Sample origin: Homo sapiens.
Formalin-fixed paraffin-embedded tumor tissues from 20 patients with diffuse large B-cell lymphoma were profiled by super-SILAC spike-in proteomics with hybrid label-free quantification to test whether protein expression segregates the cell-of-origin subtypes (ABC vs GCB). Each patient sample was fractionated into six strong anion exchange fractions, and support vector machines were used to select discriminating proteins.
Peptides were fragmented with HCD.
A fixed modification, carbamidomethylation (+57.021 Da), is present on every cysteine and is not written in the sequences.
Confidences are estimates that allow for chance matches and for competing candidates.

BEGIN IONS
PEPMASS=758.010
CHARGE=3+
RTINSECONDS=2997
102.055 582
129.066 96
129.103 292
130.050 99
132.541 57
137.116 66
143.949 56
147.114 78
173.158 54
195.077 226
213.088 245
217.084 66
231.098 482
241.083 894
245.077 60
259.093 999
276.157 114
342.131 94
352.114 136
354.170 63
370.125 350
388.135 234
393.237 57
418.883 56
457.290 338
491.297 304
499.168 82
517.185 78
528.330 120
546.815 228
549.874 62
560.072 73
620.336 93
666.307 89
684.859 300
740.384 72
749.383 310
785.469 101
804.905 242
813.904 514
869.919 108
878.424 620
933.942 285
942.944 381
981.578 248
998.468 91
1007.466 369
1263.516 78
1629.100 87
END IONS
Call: EEEEEEEEEEPVKEAPGKR (secure)
Molecular formula: C93H146N24O42; Bond coverage: 11 of 18; Protein: Nucleolin (NCL, P19338); Protein's organism: Homo sapiens; Neutral mass: 2271.008 Da; Order not fixed by the main ion series: P11-V12, K13-E14, P16-R19
What each peak is: 457.290 y4, 528.330 y5, 785.469 y7, 393.237 y7++, 981.578 y9, 491.297 y9++, 620.336 y11++, 684.859 y12++, 749.383 y13++, 813.904 y14++, 878.424 y15++, 942.944 y16++, 1007.466 y17++, 259.093 b2, 388.135 b3, 517.185 b4, 546.815 y10-H2O++, 740.384 y13-H2O++, 804.905 y14-H2O++, 869.919 y15-NH3++, 933.942 y16-H2O++, 998.468 y17-H2O++, 241.083 b2-H2O, 370.125 b3-H2O, 499.168 b4-H2O, 102.055 a1, 231.098 a2